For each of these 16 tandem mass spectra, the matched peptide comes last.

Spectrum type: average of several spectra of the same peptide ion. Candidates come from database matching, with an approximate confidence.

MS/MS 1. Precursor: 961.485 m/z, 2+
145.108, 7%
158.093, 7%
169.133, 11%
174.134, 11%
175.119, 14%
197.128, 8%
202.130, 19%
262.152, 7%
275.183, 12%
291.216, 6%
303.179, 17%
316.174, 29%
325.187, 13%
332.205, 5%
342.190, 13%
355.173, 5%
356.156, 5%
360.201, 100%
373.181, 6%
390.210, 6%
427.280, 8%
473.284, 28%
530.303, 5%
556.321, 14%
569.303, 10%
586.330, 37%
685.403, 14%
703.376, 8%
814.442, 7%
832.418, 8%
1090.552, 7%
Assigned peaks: 175.119 (y1), 262.152 (y2), 390.210 (y3), 586.330 (y5), 685.403 (y6), 814.442 (y7), 1090.552 (y9), 202.130 (b1), 303.179 (b2), 360.201 (b3), 473.284 (b4), 703.376 (b6), 832.418 (b7), 158.093 (y1-NH3), 373.181 (y3-NH3), 569.303 (y5-NH3), 342.190 (b3-H2O), 556.321 (b5-H2O), 174.134 (a1), 275.183 (a2), 332.205 (a3), 169.133 (internal VP-CO), 197.128 (internal VP), 325.187 (internal PVQ), 145.108 (tag ion)
Plausible peptides:
1. [+144.1021]-GTGITEEFEEVPVQSR (prob. 0.99)
Source protein: Photosystem II stability/assembly factor HCF136, chloroplastic (HCF136, O82660); Residues: 316-331

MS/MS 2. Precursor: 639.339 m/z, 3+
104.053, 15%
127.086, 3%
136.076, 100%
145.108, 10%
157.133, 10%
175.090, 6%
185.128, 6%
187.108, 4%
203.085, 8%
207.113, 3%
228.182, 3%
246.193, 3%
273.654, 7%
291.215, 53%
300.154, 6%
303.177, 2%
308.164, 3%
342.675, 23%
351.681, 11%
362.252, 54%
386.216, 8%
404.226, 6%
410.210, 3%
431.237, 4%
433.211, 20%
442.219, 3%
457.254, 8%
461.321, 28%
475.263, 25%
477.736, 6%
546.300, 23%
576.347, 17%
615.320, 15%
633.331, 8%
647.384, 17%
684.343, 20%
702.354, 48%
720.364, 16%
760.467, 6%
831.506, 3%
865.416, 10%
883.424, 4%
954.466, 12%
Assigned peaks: 291.215 (y1), 362.252 (y2), 461.321 (y3), 576.347 (y4), 647.384 (y5), 760.467 (y6), 831.506 (y7), 303.177 (b2), 404.226 (b3), 475.263 (b4), 546.300 (b5), 633.331 (b6), 720.364 (b7), 883.424 (b8), 954.466 (b9), 386.216 (b3-H2O), 457.254 (b4-H2O), 615.320 (b6-H2O), 702.354 (b7-H2O), 865.416 (b8-H2O), 157.133 (internal AL-CO), 175.090 (internal AM-CO), 185.128 (internal AL), 203.085 (internal AM), 300.154 (internal LAD), 104.053 (imm M), 136.076 (imm Y), 145.108 (tag ion)
Plausible peptides:
1. [+144.1021]-SATAASSYAMALADVAK[+144.1021] (prob. 0.99)
Source protein: ATP synthase subunit delta, chloroplastic (ATPD, Q9SSS9); Residues: 48-64

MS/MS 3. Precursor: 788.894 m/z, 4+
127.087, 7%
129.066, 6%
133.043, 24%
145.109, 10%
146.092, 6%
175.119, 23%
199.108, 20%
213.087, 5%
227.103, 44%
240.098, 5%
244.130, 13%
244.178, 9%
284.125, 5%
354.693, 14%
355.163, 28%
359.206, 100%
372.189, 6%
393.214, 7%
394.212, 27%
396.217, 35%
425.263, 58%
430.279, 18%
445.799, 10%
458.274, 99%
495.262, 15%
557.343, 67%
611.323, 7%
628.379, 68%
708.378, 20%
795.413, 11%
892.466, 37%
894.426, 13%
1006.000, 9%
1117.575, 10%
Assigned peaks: 175.119 (y1), 425.263 (y3), 611.323 (y5), 708.378 (y6), 354.693 (y6++), 795.413 (y7), 892.466 (y8), 495.262 (y9++), 1117.575 (y11), 1006.000 (y19++), 244.178 (b1), 359.206 (b2), 458.274 (b3), 557.343 (b4), 628.379 (b5), 430.279 (a3), 129.066 (internal AG), 199.108 (internal PE-CO), 213.087 (internal PD), 227.103 (internal PE), 284.125 (internal PDA), 355.163 (internal PEQ), 133.043 (imm C(cam)), 145.109 (tag ion)
Plausible peptides:
1. [+144.1021]-VDVVAPEQC[+57.0215]PEEGRLPDAGPPSPADHLR (prob. 0.99)
Source protein: L-ascorbate peroxidase T, chloroplastic (APXT, Q42593); Residues: 194-221

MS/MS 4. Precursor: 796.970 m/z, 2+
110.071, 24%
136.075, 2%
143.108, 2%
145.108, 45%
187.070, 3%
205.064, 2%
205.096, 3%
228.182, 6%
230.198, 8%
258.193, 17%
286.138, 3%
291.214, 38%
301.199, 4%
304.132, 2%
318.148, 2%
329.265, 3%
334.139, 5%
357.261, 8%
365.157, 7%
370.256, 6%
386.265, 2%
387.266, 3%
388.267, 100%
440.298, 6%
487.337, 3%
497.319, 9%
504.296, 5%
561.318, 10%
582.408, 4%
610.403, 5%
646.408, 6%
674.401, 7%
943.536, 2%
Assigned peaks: 291.214 (y1), 388.267 (y2), 487.337 (y3), 258.193 (b1), 357.261 (b2), 504.296 (b3), 561.318 (b4), 674.401 (b5), 370.256 (y2-H2O), 440.298 (b3-CH4SO), 497.319 (b4-CH4SO), 610.403 (b5-CH4SO), 943.536 (b8-CH4SO), 230.198 (a1), 329.265 (a2), 646.408 (a5), 187.070 (internal GE), 205.064 (internal M[+15.9949]G), 205.096 (internal FG), 286.138 (internal GEV), 304.132 (internal VM[+15.9949]G), 318.148 (internal M[+15.9949]GL), 334.139 (internal FGE), 145.108 (tag ion)
Plausible peptides:
1. [+144.1021]-IVM[+15.9949]GLFGEVVPK[+144.1021] (prob. 0.99)
Source protein: Peptidyl-prolyl cis-trans isomerase CYP20-3, chloroplastic (CYP20-3, P34791); Residues: 111-122

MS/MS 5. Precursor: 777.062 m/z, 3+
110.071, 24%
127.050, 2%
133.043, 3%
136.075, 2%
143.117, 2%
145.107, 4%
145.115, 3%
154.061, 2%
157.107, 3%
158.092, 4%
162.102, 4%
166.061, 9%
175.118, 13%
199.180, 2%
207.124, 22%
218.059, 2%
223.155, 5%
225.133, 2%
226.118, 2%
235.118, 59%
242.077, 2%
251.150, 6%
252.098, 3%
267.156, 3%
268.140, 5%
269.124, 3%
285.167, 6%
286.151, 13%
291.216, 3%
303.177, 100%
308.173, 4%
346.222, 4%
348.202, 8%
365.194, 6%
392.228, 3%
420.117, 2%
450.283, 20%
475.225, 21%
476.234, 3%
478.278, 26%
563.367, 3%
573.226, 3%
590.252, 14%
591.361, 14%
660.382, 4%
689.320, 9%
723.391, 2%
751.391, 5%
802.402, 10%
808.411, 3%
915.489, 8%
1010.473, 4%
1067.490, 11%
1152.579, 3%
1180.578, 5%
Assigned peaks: 175.118 (y1), 303.177 (y2), 475.225 (y4), 590.252 (y5), 689.320 (y6), 802.402 (y7), 915.489 (y8), 308.173 (b1), 365.194 (b2), 478.278 (b3), 591.361 (b4), 751.391 (b5), 808.411 (b6), 1010.473 (b8), 1067.490 (b9), 1180.578 (b10), 157.107 (y1-H2O), 158.092 (y1-NH3), 285.167 (y2-H2O), 286.151 (y2-NH3), 573.226 (y5-NH3), 450.283 (a3), 563.367 (a4), 723.391 (a5), 1152.579 (a10), 207.124 (internal PH-CO), 218.059 (internal C[+57.0215]G), 223.155 (internal HL-CO), 235.118 (internal PH), 251.150 (internal HL), 348.202 (internal LPH), 420.117 (internal C[+57.0215]GSD), 110.071 (imm H), 133.043 (imm C(cam)), 136.075 (imm Y), 145.107 (tag ion), 476.234 (y4 isotope)
Plausible peptides:
1. [+144.1021]-YGLLC[+57.0215]GSDGLPHLIVN[+0.9840]GDQR (prob. 0.99)
Source protein: Photosystem I reaction center subunit III, chloroplastic (PSAF, Q9SHE8); Residues: 126-145

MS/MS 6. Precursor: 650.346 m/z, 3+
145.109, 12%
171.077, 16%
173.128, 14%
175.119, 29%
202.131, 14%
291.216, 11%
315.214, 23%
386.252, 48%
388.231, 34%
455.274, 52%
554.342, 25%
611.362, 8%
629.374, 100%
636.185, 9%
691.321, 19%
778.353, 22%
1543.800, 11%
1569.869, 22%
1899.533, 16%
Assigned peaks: 175.119 (y1), 388.231 (y3), 691.321 (y6), 778.353 (y7), 202.131 (b1), 315.214 (b2), 386.252 (b3), 629.374 (b6), 455.274 (b4-H2O), 554.342 (b5-H2O), 611.362 (b6-H2O), 1543.800 (b15-H2O), 145.109 (tag ion)
Plausible peptides:
1. [+144.1021]-GLASVGLTSLQSGMDNVR (prob. 0.90)
Source protein: Ferredoxin--nitrite reductase, chloroplastic (NIR1, Q39161); Residues: 185-202

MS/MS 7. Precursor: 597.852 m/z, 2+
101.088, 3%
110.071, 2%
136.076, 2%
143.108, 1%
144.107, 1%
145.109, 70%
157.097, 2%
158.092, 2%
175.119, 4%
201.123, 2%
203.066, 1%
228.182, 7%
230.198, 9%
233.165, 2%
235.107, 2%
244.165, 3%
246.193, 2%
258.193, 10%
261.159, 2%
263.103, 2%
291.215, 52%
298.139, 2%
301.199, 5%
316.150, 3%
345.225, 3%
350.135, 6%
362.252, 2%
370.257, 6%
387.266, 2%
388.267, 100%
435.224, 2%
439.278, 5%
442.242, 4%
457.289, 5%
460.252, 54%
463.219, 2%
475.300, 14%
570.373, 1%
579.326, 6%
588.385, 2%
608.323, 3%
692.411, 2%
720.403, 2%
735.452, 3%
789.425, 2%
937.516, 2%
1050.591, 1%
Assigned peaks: 291.215 (y1), 388.267 (y2), 475.300 (y3), 588.385 (y4), 735.452 (y5), 937.516 (y7), 258.193 (b1), 345.225 (b2), 460.252 (b3), 720.403 (b5), 370.257 (y2-H2O), 457.289 (y3-H2O), 570.373 (y4-H2O), 442.242 (b3-H2O), 789.425 (b6-H2O), 230.198 (a1), 692.411 (a5), 201.123 (internal LS), 203.066 (internal SD), 233.165 (internal FL-CO), 235.107 (internal DF-CO), 261.159 (internal FL), 263.103 (internal DF), 350.135 (internal SDF), 463.219 (internal SDFL), 145.109 (tag ion)
Plausible peptides:
1. [+144.1021]-ISDFLSPK[+144.1021] (prob. 0.99)

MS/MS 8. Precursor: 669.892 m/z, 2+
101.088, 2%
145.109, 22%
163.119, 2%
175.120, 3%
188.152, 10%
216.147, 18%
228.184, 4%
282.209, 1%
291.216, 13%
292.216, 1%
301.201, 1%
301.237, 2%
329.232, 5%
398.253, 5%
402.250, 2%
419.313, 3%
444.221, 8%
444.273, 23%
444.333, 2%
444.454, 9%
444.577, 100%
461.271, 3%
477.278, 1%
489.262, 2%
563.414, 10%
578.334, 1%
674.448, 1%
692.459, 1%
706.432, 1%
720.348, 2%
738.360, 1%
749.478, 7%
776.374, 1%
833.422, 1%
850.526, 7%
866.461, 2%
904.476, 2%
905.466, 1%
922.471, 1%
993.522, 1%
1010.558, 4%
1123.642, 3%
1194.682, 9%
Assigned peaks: 291.216 (y1), 563.414 (y2), 692.459 (y3), 749.478 (y4), 850.526 (y5), 1010.558 (y6), 1123.642 (y7), 216.147 (b1), 329.232 (b2), 489.262 (b3), 776.374 (b6), 674.448 (y3-H2O), 993.522 (y6-NH3), 188.152 (a1), 301.237 (a2), 461.271 (a3), 145.109 (tag ion), 292.216 (y1 isotope)
Plausible peptides:
1. [+144.1021]-ALC[+57.0215]TGEK[+144.1021]K[+144.1021] (prob. 0.99)
Source protein: Peptidyl-prolyl cis-trans isomerase CYP20-3, chloroplastic (CYP20-3, P34791); Residues: 129-136

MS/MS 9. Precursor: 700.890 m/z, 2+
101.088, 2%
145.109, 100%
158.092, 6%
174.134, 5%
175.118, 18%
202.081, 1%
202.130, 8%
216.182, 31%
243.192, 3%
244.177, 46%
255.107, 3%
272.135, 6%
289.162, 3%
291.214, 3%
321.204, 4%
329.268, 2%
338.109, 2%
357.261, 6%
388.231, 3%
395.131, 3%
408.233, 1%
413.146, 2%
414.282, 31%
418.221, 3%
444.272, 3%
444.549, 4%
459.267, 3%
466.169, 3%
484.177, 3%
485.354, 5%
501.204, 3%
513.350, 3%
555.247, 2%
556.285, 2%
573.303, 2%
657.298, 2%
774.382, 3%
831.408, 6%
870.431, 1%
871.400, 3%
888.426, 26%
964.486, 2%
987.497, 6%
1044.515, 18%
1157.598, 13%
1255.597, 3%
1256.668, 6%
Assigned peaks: 175.118 (y1), 289.162 (y2), 388.231 (y3), 459.267 (y4), 774.382 (y8), 831.408 (y9), 888.426 (y10), 987.497 (y11), 1044.515 (y12), 1157.598 (y13), 244.177 (b1), 357.261 (b2), 414.282 (b3), 513.350 (b4), 158.092 (y1-NH3), 272.135 (y2-NH3), 556.285 (y5-NH3), 871.400 (y10-NH3), 216.182 (a1), 329.268 (a2), 485.354 (a4), 202.081 (internal SN), 145.109 (tag ion)
Plausible peptides:
1. [+144.1021]-VIGVGGGGSNAVNR (prob. 0.99)

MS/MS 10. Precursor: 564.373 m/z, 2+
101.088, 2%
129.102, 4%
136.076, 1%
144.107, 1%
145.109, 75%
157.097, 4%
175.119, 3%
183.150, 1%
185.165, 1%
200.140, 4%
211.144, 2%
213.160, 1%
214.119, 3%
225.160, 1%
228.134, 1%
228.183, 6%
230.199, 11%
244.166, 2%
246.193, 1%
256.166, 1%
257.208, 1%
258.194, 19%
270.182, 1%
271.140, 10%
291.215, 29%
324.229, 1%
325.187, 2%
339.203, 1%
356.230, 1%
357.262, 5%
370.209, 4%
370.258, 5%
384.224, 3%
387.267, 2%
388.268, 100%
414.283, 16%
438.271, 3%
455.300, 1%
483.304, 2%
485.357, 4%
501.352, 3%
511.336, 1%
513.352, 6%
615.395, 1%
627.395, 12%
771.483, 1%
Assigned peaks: 291.215 (y1), 388.268 (y2), 501.352 (y3), 615.395 (y4), 771.483 (y6), 258.194 (b1), 357.262 (b2), 414.283 (b3), 513.352 (b4), 627.395 (b5), 370.258 (y2-H2O), 230.199 (a1), 485.357 (a4), 129.102 (internal VG-CO), 157.097 (internal VG), 183.150 (internal IP-CO), 200.140 (internal NI-CO), 211.144 (internal IP), 214.119 (internal VN), 228.134 (internal NI), 256.166 (internal VGV), 271.140 (internal GVN), 325.187 (internal NIP), 370.209 (internal VGVN), 384.224 (internal GVNI), 145.109 (tag ion)
Plausible peptides:
1. [+144.1021]-IVGVNIPK[+144.1021] (prob. 0.99)
Source protein: Large ribosomal subunit protein uL3c (RPL3A, Q9SKX4); Residues: 263-270

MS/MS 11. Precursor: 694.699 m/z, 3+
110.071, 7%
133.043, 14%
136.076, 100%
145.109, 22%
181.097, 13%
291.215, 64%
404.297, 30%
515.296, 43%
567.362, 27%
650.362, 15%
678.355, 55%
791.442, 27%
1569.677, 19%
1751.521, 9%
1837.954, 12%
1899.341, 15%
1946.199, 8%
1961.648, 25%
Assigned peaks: 291.215 (y1), 404.297 (y2), 567.362 (y3), 515.296 (b3), 678.355 (b4), 791.442 (b5), 650.362 (a4), 133.043 (imm C(cam)), 136.076 (imm Y), 145.109 (tag ion)
Plausible peptides:
1. [+144.1021]-LEQYIYC[+57.0215]SSAGVYLK[+144.1021] (prob. 0.90)
Source protein: Chloroplast stem-loop binding protein of 41 kDa b, chloroplastic (CSP41B, Q9SA52); Residues: 155-169

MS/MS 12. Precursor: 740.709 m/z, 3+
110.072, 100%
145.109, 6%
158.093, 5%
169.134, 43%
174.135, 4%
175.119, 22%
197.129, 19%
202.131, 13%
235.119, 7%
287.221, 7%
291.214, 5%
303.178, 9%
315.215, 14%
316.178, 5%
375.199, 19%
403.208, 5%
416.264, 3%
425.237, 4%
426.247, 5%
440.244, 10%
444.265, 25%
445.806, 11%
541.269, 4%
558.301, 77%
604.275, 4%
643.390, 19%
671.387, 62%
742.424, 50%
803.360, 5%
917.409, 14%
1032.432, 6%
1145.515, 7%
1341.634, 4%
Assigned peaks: 175.119 (y1), 375.199 (y3), 604.275 (y5), 803.360 (y7), 917.409 (y8), 1032.432 (y9), 1145.515 (y10), 1341.634 (y12), 202.131 (b1), 315.215 (b2), 558.301 (b4), 671.387 (b5), 742.424 (b6), 440.244 (b7++), 158.093 (y1-NH3), 426.247 (b3-H2O), 541.269 (b4-NH3), 174.135 (a1), 287.221 (a2), 416.264 (a3), 643.390 (a5), 169.134 (internal PV-CO), 197.129 (internal PV), 235.119 (internal HP), 425.237 (internal PVLD), 110.072 (imm H), 145.109 (tag ion)
Plausible peptides:
1. [+144.1021]-GLENLAHPVLDNAQNDAER (prob. 0.99)

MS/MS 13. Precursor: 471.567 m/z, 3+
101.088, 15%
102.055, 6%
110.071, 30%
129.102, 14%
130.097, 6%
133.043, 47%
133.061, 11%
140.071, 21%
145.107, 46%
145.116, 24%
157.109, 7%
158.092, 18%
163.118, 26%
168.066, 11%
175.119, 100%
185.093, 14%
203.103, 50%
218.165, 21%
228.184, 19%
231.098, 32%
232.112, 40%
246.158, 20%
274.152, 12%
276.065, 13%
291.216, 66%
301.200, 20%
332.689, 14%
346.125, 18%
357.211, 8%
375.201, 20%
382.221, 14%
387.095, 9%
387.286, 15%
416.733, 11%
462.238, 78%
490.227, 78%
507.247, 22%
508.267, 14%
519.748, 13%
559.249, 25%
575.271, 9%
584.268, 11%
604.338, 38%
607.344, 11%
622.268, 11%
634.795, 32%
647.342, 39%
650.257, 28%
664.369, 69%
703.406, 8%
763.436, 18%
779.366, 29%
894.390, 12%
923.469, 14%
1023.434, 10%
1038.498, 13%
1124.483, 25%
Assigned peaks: 175.119 (y1), 607.344 (y3), 664.369 (y4), 332.689 (y4++), 763.436 (y5), 382.221 (y5++), 923.469 (y6), 462.238 (y6++), 1038.498 (y7), 519.748 (y7++), 584.268 (y8++), 246.158 (b1), 375.201 (b2), 490.227 (b3), 650.257 (b4), 157.109 (y1-H2O), 158.092 (y1-NH3), 647.342 (y4-NH3), 575.271 (y8-H2O++), 218.165 (a1), 622.268 (a4), 276.065 (internal DC[+57.0215]), 102.055 (imm E), 133.043 (imm C(cam)), 145.107 (tag ion)
Plausible peptides:
1. [+144.1021]-TEDC[+57.0215]VGC[+57.0215]K[+144.1021]R (prob. 0.99)
Source protein: Photosystem I iron-sulfur center (psaC, P62090); Residues: 45-53

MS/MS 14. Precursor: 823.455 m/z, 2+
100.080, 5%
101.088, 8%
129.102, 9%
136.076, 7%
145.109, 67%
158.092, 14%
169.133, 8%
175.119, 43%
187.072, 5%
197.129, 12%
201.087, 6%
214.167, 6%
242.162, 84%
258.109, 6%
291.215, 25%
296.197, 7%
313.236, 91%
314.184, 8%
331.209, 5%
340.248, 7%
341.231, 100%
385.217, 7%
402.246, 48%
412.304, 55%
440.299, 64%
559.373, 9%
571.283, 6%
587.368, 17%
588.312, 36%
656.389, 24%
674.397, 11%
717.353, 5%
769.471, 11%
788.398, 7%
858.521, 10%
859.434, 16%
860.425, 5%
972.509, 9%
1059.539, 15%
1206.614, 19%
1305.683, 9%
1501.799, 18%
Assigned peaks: 175.119 (y1), 331.209 (y3), 402.246 (y4), 588.312 (y6), 717.353 (y7), 788.398 (y8), 859.434 (y9), 972.509 (y10), 1059.539 (y11), 1206.614 (y12), 1305.683 (y13), 242.162 (b1), 341.231 (b2), 440.299 (b3), 587.368 (b4), 674.397 (b5), 858.521 (b7), 158.092 (y1-NH3), 314.184 (y3-NH3), 385.217 (y4-NH3), 571.283 (y6-NH3), 656.389 (b5-H2O), 769.471 (b6-H2O), 214.167 (a1), 313.236 (a2), 412.304 (a3), 559.373 (a4), 187.072 (internal EG), 201.087 (internal AE), 258.109 (internal AEG), 145.109 (tag ion), 860.425 (y9 isotope)
Plausible peptides:
1. [+144.1021]-PVVFSLAAEGEAGVR (prob. 0.99)
Source protein: Glycolate oxidase 1 (GLO1, Q9LRR9); Residues: 310-324

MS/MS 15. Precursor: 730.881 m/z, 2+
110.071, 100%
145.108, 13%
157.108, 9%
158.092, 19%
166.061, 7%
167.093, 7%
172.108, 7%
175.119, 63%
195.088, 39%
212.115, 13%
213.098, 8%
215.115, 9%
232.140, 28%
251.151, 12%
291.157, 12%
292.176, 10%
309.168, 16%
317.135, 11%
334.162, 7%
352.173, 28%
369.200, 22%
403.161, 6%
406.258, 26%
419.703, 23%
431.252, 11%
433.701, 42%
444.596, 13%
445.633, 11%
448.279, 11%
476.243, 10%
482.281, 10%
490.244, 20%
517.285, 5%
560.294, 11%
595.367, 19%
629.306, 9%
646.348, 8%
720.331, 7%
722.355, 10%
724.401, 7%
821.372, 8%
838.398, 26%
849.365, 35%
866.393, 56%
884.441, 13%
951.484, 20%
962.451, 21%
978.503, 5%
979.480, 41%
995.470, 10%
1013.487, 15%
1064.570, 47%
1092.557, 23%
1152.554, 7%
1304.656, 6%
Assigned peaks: 175.119 (y1), 232.140 (y2), 369.200 (y3), 482.281 (y4), 595.367 (y5), 724.401 (y6), 884.441 (y7), 1013.487 (y8), 292.176 (b1), 448.279 (b2), 866.393 (b5), 433.701 (b5++), 979.480 (b6), 490.244 (b6++), 1092.557 (b7), 157.108 (y1-H2O), 158.092 (y1-NH3), 215.115 (y2-NH3), 352.173 (y3-NH3), 995.470 (y8-H2O), 1152.554 (y9-NH3), 431.252 (b2-NH3), 560.294 (b3-NH3), 720.331 (b4-NH3), 849.365 (b5-NH3), 962.451 (b6-NH3), 838.398 (a5), 951.484 (a6), 1064.570 (a7), 167.093 (internal HG-CO), 195.088 (internal HG), 251.151 (internal IH), 403.161 (internal C[+57.0215]EL), 110.071 (imm H), 145.108 (tag ion)
Plausible peptides:
1. [+144.1021]-FREC[+57.0215]ELIHGR (prob. 0.99)

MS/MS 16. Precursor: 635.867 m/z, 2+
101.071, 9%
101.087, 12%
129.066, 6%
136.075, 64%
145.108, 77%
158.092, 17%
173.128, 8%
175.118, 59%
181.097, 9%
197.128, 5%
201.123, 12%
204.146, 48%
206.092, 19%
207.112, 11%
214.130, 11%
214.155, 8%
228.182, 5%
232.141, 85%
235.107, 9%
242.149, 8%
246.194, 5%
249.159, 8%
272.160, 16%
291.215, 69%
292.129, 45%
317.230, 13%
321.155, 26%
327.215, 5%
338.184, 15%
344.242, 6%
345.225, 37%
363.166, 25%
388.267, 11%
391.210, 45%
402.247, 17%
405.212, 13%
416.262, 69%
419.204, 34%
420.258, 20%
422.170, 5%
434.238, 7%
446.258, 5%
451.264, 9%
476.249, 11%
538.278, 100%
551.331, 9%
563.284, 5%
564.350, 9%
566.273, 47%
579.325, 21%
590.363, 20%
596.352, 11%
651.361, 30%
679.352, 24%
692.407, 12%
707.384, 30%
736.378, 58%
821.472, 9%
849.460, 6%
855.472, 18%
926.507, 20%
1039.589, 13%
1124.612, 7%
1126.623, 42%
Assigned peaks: 175.118 (y1), 338.184 (y2), 451.264 (y3), 564.350 (y4), 692.407 (y5), 855.472 (y6), 926.507 (y7), 1039.589 (y8), 232.141 (b1), 345.225 (b2), 416.262 (b3), 579.325 (b4), 707.384 (b5), 158.092 (y1-NH3), 321.155 (y2-NH3), 434.238 (y3-NH3), 327.215 (b2-H2O), 204.146 (a1), 317.230 (a2), 388.267 (a3), 551.331 (a4), 363.166 (internal AYQ), 405.212 (internal YQI), 476.249 (internal LAYQ), 101.071 (imm Q), 136.075 (imm Y), 145.108 (tag ion)
Plausible peptides:
1. [+144.1021]-SLAYQIIYR (prob. 0.99)
Source protein: Small ribosomal subunit protein uS7cz/uS7cy (rps7-A, P61841); Residues: 37-45

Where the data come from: Taxonomy: Arabidopsis thaliana. Fragmentation by HCD.